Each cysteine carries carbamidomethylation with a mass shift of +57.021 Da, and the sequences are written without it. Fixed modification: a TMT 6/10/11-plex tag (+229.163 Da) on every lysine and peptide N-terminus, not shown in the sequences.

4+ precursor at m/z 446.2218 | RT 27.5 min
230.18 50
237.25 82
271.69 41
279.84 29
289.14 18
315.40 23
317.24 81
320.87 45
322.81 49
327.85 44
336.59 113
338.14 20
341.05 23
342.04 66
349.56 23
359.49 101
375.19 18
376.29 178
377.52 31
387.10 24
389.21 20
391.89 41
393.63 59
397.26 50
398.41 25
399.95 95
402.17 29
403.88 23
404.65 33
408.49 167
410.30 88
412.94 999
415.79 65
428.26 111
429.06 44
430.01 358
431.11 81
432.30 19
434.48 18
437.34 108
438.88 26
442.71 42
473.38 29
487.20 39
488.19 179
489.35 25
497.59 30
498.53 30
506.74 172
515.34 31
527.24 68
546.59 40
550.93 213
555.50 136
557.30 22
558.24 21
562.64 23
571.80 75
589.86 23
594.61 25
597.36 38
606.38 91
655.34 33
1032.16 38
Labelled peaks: 376.29 is y1 +K; 473.38 is y2 +P; 237.25 is y2^2+; 488.19 is b2 +EE; 515.34 is b7^2+; 571.80 is b8^2+ +I; 271.69 is y3-98^2+; 606.38 is b9-98^2+; 557.30 is a3; 489.35 is b2 iso1
Candidates, best first:
1. EEPSQNDIS[+79.9663]PK (confidence 98%)
PTMs: phosphorylation on S9 | Molecular formula: C67[13C]8H123N16[15N]2O29P | Mass error: -3.9 ppm | Bond coverage: 5 of 10 | Neutral mass: 1780.858 Da | Residues whose order the peaks leave open: E1-E2, P3-D7

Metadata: Source species: Homo sapiens. Proteolytic enzyme: trypsin. Setup: Orbitrap Fusion Lumos, CID. MS2 resolution: low (0.5 m/z tolerance).